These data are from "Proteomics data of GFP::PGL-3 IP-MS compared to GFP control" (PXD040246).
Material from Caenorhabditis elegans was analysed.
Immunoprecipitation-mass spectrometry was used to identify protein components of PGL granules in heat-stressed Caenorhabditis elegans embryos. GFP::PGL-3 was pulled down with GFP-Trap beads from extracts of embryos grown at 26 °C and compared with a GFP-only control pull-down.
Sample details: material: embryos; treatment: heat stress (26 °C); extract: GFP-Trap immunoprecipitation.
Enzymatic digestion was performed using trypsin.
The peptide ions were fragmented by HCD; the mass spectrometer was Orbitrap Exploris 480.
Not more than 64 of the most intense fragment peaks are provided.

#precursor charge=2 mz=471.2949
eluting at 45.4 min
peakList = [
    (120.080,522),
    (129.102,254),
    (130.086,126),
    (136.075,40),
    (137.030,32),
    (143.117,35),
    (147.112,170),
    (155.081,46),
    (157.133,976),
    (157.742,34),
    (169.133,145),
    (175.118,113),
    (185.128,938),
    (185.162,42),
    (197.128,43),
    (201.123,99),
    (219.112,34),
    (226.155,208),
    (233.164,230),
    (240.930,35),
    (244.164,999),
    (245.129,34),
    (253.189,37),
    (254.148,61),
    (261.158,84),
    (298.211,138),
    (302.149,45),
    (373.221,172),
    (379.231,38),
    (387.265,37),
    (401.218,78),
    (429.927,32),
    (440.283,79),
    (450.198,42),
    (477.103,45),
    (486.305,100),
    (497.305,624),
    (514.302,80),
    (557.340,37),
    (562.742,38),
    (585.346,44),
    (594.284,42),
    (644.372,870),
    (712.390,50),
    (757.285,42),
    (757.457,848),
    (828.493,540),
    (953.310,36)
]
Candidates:
#1 LALFGPVPK | very high, 99%
PTMs: none; Chemical formula: C47H76N10O10; Mass error: +0.7 ppm; Share of listed intensity explained: 86%; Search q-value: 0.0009; Protein: tRNA/rRNA methyltransferase SpoU type domain-containing protein (CELE_T14B4.1, Q22484); Location: 689-697; Organism: Caenorhabditis elegans; Observed mass: 940.575 Da
Annotated peaks: imm(F) (120.080), y1-H2O (129.102), y1-NH3 (130.086), y1 (147.112), int(GP) (155.081), a2 (157.133), int(PV-CO) (169.133), b2 (185.128), int(PV) (197.128), y2-H2O (226.155), int(LF-CO) (233.164), y2 (244.164), int(GPV) (254.148), int(LF) (261.158), b3 (298.211), int(FGP) (302.149), y7²⁺ (379.231), int(FGPV) (401.218), y4 (440.283), y5 (497.305), y6 (644.372), y7 (757.457), y8 (828.493)